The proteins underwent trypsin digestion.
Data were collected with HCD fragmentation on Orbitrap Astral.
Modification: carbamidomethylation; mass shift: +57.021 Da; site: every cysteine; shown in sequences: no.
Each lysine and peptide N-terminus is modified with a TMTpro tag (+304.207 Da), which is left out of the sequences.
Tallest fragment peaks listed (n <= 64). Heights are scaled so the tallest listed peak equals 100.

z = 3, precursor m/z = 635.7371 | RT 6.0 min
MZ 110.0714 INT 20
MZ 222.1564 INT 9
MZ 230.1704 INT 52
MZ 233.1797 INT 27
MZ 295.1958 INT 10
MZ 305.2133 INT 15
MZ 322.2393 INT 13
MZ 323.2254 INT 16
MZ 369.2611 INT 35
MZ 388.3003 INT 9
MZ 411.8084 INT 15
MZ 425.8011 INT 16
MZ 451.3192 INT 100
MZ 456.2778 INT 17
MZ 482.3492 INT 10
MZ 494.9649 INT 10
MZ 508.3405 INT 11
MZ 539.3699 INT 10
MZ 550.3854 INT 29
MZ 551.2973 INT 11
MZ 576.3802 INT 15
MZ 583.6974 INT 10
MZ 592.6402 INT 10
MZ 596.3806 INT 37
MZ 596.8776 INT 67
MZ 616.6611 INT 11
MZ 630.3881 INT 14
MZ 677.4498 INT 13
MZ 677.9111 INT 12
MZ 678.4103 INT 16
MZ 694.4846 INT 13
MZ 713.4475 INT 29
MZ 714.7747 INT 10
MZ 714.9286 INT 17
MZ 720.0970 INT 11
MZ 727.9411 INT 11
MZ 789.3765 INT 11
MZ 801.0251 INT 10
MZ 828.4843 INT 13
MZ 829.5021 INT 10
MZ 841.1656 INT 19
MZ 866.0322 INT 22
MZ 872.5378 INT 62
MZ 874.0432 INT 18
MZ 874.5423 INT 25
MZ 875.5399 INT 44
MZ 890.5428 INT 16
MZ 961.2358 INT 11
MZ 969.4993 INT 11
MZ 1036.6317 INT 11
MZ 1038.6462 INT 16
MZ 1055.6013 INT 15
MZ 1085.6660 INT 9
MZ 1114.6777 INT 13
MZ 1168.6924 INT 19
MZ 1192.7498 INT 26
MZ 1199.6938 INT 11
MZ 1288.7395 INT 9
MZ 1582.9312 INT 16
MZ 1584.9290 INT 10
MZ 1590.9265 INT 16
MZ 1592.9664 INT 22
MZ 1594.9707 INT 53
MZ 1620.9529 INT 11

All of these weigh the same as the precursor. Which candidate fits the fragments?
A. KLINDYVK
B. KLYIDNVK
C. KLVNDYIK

KLINDYVK, candidate A. Matches (b and y ions) = 14 for A, 8 for B and 6 for C.

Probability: 0.99
Identified fragments: y(1) +K 451.3192, y(2) +V 550.3854, y(3) +Y 713.4475, y(4) +D 828.4843, y(6) +IN 1055.6013, y(7) +L 1168.6924, b(1)++ +K 369.2611, b(2)++ +L 425.8011, b(3)++ +I 482.3492, b(4)++ +N 539.3699, b(5) +D 1192.7498, b(5)++ 596.8776, b(6)++ +Y 678.4103, b(7)++ +V 727.9411, intact tag 305.2133